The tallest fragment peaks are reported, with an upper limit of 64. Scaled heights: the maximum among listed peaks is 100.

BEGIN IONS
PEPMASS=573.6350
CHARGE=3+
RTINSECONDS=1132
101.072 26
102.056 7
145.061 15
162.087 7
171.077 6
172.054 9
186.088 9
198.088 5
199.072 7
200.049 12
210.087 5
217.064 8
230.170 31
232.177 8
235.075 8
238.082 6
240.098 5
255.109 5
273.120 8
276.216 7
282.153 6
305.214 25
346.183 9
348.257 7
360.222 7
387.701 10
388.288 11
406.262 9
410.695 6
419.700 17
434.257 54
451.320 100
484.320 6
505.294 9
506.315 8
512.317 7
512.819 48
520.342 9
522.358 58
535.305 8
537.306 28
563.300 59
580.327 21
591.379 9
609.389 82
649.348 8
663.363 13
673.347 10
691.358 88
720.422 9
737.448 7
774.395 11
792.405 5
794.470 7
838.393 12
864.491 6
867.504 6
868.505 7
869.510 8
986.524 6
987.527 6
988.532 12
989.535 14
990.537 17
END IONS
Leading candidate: [+304.2071]-EEQM[+15.9949]SGQSAK[+304.2071], 0.99
Modifications: a TMTpro tag on the N-terminus, oxidation on M4 and a TMTpro tag on K10
Bond coverage: 9 of 9
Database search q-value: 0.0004
Order not shown by the fragments: none
Ions assigned:
101.072  imm Q
102.056  imm E
145.061  internal SG
186.088  internal GQ
217.064  internal M[+15.9949]S-H2O
235.075  internal M[+15.9949]S
255.109  internal SGQ-H2O
273.120  internal SGQ
305.214  cleaved tag
360.222  y4-H2O(2+)
406.262  a1
434.257  b1
451.320  y1
522.358  y2
535.305  a2
563.300  b2
591.379  y3-H2O
609.389  y3
663.363  a3
673.347  b3-H2O
691.358  b3
720.422  y4-NH3
737.448  y4
774.395  b4-CH4SO
794.470  y5
838.393  b4

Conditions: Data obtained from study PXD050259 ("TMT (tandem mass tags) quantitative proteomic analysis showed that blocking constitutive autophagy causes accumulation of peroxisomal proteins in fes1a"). Species of origin: Arabidopsis thaliana. Sample conditions: material: seedlings; medium: MS solid medium. Peptides were produced with trypsin as the protease. How were the spectra acquired? On Q Exactive HF, using HCD.